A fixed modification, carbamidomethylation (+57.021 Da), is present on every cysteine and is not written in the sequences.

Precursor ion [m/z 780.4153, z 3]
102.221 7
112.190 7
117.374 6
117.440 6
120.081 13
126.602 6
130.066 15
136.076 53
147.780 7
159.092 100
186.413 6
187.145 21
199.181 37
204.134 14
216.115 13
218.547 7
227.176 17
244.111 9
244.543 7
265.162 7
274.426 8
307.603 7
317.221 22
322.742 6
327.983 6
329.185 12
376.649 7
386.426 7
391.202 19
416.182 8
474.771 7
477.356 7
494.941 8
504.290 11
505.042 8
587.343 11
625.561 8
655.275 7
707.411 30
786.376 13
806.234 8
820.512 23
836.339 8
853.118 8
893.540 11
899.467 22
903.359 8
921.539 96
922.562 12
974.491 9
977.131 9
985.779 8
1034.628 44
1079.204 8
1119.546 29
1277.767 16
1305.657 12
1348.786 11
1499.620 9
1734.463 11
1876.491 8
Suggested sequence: IITGQEEGAYGWITINYLLGK
Match probability: 90%
Close rivals: none
Chemical formula: C109H167N25O32
Calculated mass: 2338.2209 Da
Mass error: +1.4 ppm
Cleavages seen: 7 of 20
Neutral mass: 2338.224 Da
Order not shown by the fragments: T3-G11, T14-I15, N16-L18, G20-K21
Peak labels: 136.08 imm(Y), 159.09 imm(W), 199.18 a2, 204.13 y2, 216.12 int GW-CO, 227.18 b2, 244.11 int GW, 317.22 y3, 329.19 int TIN, 391.20 int INY, 416.18 int TGQE, 707.41 y6, 921.54 y8, 1034.63 y9, 1119.55 b11

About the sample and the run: The specimen is from Homo sapiens. Enzymatic digestion was performed using trypsin. Fragmentation was done with HCD.